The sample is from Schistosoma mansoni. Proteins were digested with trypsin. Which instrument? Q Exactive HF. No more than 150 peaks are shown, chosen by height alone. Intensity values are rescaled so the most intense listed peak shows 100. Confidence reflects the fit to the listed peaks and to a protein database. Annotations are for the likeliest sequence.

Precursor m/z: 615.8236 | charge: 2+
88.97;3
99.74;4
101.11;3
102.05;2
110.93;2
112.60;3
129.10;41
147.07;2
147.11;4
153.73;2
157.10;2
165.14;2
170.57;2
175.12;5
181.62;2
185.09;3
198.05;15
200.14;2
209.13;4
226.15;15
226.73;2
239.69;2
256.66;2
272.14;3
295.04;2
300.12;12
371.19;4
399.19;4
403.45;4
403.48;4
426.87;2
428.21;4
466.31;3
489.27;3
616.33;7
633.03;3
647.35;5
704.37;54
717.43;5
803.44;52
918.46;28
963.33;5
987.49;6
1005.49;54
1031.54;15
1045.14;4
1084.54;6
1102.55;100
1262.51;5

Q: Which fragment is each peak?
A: 175.12 [y1], 489.27 [y4], 647.35 [y6], 704.37 [y7], 803.44 [y8], 918.46 [y9], 1005.49 [y10], 1102.55 [y11], 226.15 [b2], 428.21 [b4], 272.14 [y2-NH3], 987.49 [y10-H2O], 1084.54 [y11-H2O], 209.13 [b2-NH3], 101.11 [a1], 129.10 [int(VG-CO)], 157.10 [int(VG)], 185.09 [int(PS)], 300.12 [int(PSD)], 399.19 [int(PSDV)]

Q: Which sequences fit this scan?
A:
1. KPSDVGGTTVNR (99%)

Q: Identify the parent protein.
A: Protein transport protein sec16 (A0A5K4FBX4), residues 37 to 48; number of other genes with the same peptide: 1.

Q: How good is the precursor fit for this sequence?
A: m/z calculated: 615.8255. Resulting error: -3.1 ppm.

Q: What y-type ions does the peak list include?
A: y1, y4, y6, y7, y8, y9, y10 and y11.